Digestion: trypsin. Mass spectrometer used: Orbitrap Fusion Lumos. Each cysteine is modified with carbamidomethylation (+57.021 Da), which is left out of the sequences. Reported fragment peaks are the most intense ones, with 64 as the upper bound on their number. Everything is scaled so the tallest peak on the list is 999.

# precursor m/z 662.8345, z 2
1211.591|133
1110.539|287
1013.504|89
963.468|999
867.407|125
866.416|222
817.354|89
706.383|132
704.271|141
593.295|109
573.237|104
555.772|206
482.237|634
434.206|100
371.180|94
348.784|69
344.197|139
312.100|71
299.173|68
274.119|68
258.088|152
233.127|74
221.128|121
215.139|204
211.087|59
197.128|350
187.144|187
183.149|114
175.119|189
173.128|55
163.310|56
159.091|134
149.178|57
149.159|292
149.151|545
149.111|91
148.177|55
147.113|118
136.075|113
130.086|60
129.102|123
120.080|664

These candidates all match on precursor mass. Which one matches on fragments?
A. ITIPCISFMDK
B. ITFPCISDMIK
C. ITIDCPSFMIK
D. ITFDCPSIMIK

ITFPCISDMIK (B). Match counts for b and y ions: 5 for A, 10 for B, 5 for C and 7 for D.

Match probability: 99%
Labelled peaks: y(8) = 963.468, F immonium = 120.080, y(8)++ = 482.237, b(2)-H2O = 197.128, y(9) = 1110.539, y(7) = 866.416, y(9)++ = 555.772, b(2) = 215.139, a(2) = 187.144, b(3)-H2O = 344.197, y(10) = 1211.591, y(6) = 706.383, y(1)-H2O = 129.102, y(1) = 147.113, y(5) = 593.295, internal-PCISD = 573.237, y(1)-NH3 = 130.086